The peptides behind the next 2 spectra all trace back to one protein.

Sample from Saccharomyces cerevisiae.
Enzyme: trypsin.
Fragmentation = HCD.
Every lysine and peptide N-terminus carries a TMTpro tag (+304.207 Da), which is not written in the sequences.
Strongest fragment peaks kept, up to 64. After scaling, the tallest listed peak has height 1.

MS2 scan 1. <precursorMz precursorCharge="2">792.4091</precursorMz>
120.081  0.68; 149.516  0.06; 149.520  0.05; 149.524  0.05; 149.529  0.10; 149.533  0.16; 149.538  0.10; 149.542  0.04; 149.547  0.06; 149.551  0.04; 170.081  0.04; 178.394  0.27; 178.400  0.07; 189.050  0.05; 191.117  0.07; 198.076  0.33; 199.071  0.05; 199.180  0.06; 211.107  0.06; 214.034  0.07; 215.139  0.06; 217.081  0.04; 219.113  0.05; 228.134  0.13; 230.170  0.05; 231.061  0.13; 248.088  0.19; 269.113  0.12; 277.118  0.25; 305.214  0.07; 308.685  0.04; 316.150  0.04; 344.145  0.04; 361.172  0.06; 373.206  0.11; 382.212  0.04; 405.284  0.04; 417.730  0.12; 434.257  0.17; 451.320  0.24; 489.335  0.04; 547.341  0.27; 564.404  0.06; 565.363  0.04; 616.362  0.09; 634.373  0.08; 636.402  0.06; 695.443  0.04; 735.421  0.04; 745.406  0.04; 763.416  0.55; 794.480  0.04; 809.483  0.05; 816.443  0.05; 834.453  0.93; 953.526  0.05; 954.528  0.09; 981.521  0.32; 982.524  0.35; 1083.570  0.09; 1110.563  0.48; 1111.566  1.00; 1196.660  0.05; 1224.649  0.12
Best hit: EISEAFEILND
Reliability: 99%
Peak labels: b5 = 834.453; Imm-F = 120.081; b4 = 763.416; b7 = 1110.563; b6 M+1 = 982.524; b6 = 981.521; b2 = 547.341; int. FE = 277.118; y2 = 248.088; b1 = 434.257; y2-NH3 = 231.061; int. LN = 228.134; b3-H2O = 616.362; b3 = 634.373; tag ion = 305.214; int. AF-CO = 191.117; y3 = 361.172; b5-H2O = 816.443; a6 = 953.526; int. AF = 219.113; int. SE-H2O = 199.071; int. SE = 217.081; y3-NH3 = 344.145; a4 = 735.421; b4-H2O = 745.406

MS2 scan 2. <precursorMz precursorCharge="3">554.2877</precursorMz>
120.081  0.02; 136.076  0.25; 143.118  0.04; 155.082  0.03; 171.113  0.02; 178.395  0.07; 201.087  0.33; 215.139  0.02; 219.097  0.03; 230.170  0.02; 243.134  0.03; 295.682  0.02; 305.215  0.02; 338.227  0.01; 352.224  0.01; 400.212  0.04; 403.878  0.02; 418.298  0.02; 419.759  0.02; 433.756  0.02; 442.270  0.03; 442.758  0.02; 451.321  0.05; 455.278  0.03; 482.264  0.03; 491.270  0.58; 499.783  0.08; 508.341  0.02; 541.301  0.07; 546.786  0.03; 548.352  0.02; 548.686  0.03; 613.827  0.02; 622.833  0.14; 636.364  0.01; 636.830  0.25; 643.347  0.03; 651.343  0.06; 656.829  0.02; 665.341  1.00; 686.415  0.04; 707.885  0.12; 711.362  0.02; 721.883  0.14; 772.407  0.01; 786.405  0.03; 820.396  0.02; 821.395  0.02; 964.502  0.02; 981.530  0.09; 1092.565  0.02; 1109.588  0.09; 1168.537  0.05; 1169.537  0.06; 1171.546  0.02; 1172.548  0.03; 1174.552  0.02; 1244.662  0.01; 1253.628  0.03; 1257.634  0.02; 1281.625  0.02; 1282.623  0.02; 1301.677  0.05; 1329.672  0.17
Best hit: REIYDQYGLEA
Reliability: 99%
Peak labels: b8++ = 665.341; b5++ = 491.270; y2-H2O = 201.087; b7++ = 636.830; Imm-Y = 136.076; b8 = 1329.672; b9++ = 721.883; b6 = 1109.588; b5 = 981.530; a8 = 1301.677; int. GL-CO = 143.118; b3-NH3 = 686.415; b5-H2O++ = 482.264; int. EI = 243.134; b10++ = 786.405; y2 = 219.097; b6-NH3++ = 546.786; tag ion = 305.215; b8-NH3++ = 656.829; int. EI-CO = 215.139; int. GL = 171.113; b2++ = 295.682; b5-NH3 = 964.502; b4++ = 433.756; b6-NH3 = 1092.565; b3++ = 352.224

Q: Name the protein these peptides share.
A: Protein SIS1 (SIS1, P25294).

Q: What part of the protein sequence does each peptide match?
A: EISEAFEILND (47-57), REIYDQYGLEA (61-71).

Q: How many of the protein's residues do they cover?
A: They cover 22 of 352 residues (6%).